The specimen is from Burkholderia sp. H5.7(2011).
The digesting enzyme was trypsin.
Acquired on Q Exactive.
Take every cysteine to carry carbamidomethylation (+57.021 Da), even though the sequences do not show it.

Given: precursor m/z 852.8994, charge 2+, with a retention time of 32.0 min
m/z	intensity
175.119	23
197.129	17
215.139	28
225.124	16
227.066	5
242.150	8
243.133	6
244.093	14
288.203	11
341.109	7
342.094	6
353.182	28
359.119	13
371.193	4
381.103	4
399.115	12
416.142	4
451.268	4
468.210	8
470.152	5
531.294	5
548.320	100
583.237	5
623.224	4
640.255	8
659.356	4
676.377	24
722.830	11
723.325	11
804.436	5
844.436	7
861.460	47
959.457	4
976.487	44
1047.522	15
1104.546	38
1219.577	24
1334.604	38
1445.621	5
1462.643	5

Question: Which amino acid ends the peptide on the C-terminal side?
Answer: R = arginine.

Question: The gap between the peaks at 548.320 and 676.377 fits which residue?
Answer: The difference is 128.057, which corresponds to glutamine (Q), residue mass 128.059.

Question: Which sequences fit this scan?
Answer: ELQDDGADGQQPYLR
Est. probability: 99%
Not ruled out: n/a

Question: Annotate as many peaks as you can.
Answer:
y4: 548.320
y7: 861.460
y8: 976.487
y12: 1334.604
y10: 1104.546
b3-H2O: 353.182
a2: 215.139
y5: 676.377
y11: 1219.577
y1: 175.119
b2-H2O: 225.124
y9: 1047.522
internal QD: 244.093
internal QDD: 359.119
y13-NH3++: 723.325
y13-H2O++: 722.830
y2: 288.203
internal LQ: 242.150
b6-H2O: 640.255
b4-H2O: 468.210
y7-NH3: 844.436
b2: 243.133
y13: 1462.643
y13-NH3: 1445.621
b5-H2O: 583.237
y4-NH3: 531.294
y6: 804.436
y3: 451.268
y5-NH3: 659.356
y8-NH3: 959.457
internal QDDG: 416.142
b3: 371.193

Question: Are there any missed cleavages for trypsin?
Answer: No site was missed.